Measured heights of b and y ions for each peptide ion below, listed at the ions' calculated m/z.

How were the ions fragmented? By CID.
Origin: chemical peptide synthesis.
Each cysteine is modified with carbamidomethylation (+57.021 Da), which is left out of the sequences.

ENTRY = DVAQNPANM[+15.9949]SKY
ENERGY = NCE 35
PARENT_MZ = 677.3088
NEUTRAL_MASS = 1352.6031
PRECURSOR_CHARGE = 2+
    215.103=104 (b2+)
    286.140=116 (b3+)
    310.176=93 (y2+)
    397.208=154 (y3+)
    414.198=187 (b4+)
    470.713=20 (y8++)
    528.241=598 (b5+)
    534.743=246 (y9++)
    544.244=137 (y4+)
    570.261=1000 (y10++)
    586.772=291 (b11++)
    619.795=33 (y11++)
    625.294=66 (b6+)
    658.286=225 (y5+)
    696.331=157 (b7+)
    729.324=30 (y6+)
    810.374=107 (b8+)
    826.376=815 (y7+)
    940.419=612 (y8+)
    957.409=162 (b9+)
    1044.442=197 (b10+)
    1068.478=87 (y9+)
    1139.515=96 (y10+)
    1172.536=38 (b11+)

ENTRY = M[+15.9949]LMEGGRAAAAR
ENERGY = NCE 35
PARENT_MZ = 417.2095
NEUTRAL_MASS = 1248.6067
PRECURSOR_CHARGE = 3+
    159.100=7 (y3++)
    175.119=10 (y1+)
    194.619=1 (y4++)
    230.137=1 (y5++)
    246.156=5 (y2+)
    261.127=100 (b2+)
    317.193=13 (y3+)
    336.699=16 (y7++)
    365.209=131 (y8++)
    388.230=15 (y4+)
    392.167=64 (b3+)
    396.181=1000 (b7++)
    429.731=275 (y9++)
    431.699=8 (b8++)
    459.267=12 (y5+)
    467.218=10 (b9++)
    495.251=558 (y10++)
    502.736=11 (b10++)
    521.210=272 (b4+)
    538.255=11 (b11++)
    551.793=101 (y11++)
    578.231=5 (b5+)
    615.369=1 (y6+)
    635.253=1 (b6+)
    729.411=1 (y8+)
    791.354=1 (b7+)
    862.391=1 (b8+)
    1004.465=1 (b10+)

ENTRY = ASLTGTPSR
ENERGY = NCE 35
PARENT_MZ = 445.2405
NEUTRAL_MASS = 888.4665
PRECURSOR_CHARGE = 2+
    159.076=58 (b2+)
    175.119=44 (y1+)
    259.140=10 (y5++)
    262.151=17 (y2+)
    272.160=121 (b3+)
    309.664=12 (y6++)
    359.204=433 (y3+)
    366.206=625 (y7++)
    373.208=601 (b4+)
    409.722=54 (y8++)
    430.230=217 (b5+)
    460.251=233 (y4+)
    517.273=1000 (y5+)
    531.277=162 (b6+)
    618.321=908 (y6+)
    628.330=16 (b7+)
    715.362=31 (b8+)
    731.405=175 (y7+)
    818.437=3 (y8+)

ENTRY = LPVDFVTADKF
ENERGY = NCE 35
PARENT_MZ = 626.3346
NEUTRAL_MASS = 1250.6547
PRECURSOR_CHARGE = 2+
    211.144=62 (b2+)
    294.181=85 (y2+)
    310.213=54 (b3+)
    340.684=1 (y6++)
    409.208=60 (y3+)
    414.219=1 (y7++)
    425.239=119 (b4+)
    480.245=75 (y4+)
    521.266=22 (y9++)
    543.795=69 (b10++)
    569.793=1000 (y10++)
    572.308=75 (b5+)
    581.293=236 (y5+)
    671.376=157 (b6+)
    680.361=130 (y6+)
    772.424=44 (b7+)
    827.430=190 (y7+)
    843.461=65 (b8+)
    942.457=265 (y8+)
    958.488=247 (b9+)
    1041.525=219 (y9+)
    1086.583=78 (b10+)
    1138.578=93 (y10+)

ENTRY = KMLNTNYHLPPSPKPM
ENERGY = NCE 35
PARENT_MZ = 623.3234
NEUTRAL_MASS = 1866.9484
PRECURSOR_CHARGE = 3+
    187.117=1 (b3++)
    188.107=1 (y3++)
    244.138=7 (b4++)
    247.111=181 (y2+)
    260.143=6 (b2+)
    280.149=9 (y5++)
    328.675=36 (y6++)
    373.227=6 (b3+)
    375.206=12 (y3+)
    377.202=904 (y7++)
    433.215=4 (b7++)
    433.744=18 (y8++)
    472.259=46 (y4+)
    501.745=380 (b8++)
    502.273=252 (y9++)
    558.287=988 (b9++)
    559.291=250 (y5+)
    583.805=14 (y10++)
    588.317=28 (b5+)
    606.813=145 (b10++)
    655.340=8 (b11++)
    656.344=122 (y6+)
    691.350=13 (y12++)
    698.856=42 (b12++)
    702.360=8 (b6+)
    747.382=13 (b13++)
    748.372=29 (y13++)
    753.396=1000 (y7+)
    804.914=58 (y14++)
    811.430=637 (b14++)
    859.956=18 (b15++)
    865.424=51 (b7+)
    866.480=80 (y8+)
    870.434=303 (y15++)
    1002.483=70 (b8+)
    1003.539=55 (y9+)
    1115.567=390 (b9+)
    1166.603=3 (y10+)
    1212.619=3 (b10+)
    1280.646=1 (y11+)
    1381.693=1 (y12+)
    1396.704=11 (b12+)
    1493.757=1 (b13+)
    1495.736=2 (y13+)

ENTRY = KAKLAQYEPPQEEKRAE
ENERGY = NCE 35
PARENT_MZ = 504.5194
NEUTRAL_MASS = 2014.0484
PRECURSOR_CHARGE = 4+
    147.778=4 (b4+++)
    148.060=4 (y1+)
    171.457=1 (b5+++)
    200.139=21 (b2+)
    211.450=2 (y5+++)
    219.098=5 (y2+)
    221.163=1 (b4++)
    252.150=29 (y4++)
    254.464=10 (y6+++)
    256.681=4 (b5++)
    268.497=7 (b7+++)
    297.151=1 (y7+++)
    311.512=10 (b8+++)
    316.672=58 (y5++)
    320.711=12 (b6++)
    328.234=8 (b3+)
    329.502=8 (y8+++)
    361.852=98 (y9+++)
    375.199=28 (y3+)
    376.213=25 (b10+++)
    381.193=15 (y6++)
    402.242=33 (b7++)
    418.900=3 (b11+++)
    441.318=14 (b4+)
    445.222=18 (y7++)
    459.221=44 (y11+++)
    466.764=77 (b8++)
    493.749=63 (y8++)
    503.294=1 (y4+)
    504.928=1 (b13+++)
    512.355=15 (b5+)
    515.290=20 (b9++)
    525.586=4 (y13+++)
    542.275=1000 (y9++)
    547.626=4 (b14+++)
    563.281=5 (y14+++)
    563.816=32 (b10++)
    599.660=29 (b15+++)
    605.979=92 (y15+++)
    606.796=102 (y10++)
    623.339=78 (b16+++)
    627.846=17 (b11++)
    629.658=718 (y16+++)
    632.336=46 (y5+)
    640.414=23 (b6+)
    688.328=417 (y11++)
    692.367=38 (b12++)
    752.357=42 (y12++)
    756.888=15 (b13++)
    761.379=54 (y6+)
    787.876=29 (y13++)
    803.477=7 (b7+)
    844.418=37 (y14++)
    889.437=5 (y7+)
    908.465=1 (y15++)
    932.520=10 (b8+)
    934.505=1 (b16++)
    986.490=7 (y8+)
    1083.543=11 (y9+)
    1126.625=1 (b10+)
    1375.649=1 (y11+)

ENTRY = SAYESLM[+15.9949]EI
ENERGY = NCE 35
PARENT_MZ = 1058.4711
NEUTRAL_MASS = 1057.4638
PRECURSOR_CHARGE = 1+
    322.140=11 (b3+)
    408.180=165 (y3+)
    451.182=15 (b4+)
    521.264=95 (y4+)
    538.214=30 (b5+)
    608.296=164 (y5+)
    651.298=214 (b6+)
    737.339=143 (y6+)
    798.334=389 (b7+)
    900.402=407 (y7+)
    927.376=1000 (b8+)
    971.439=9 (y8+)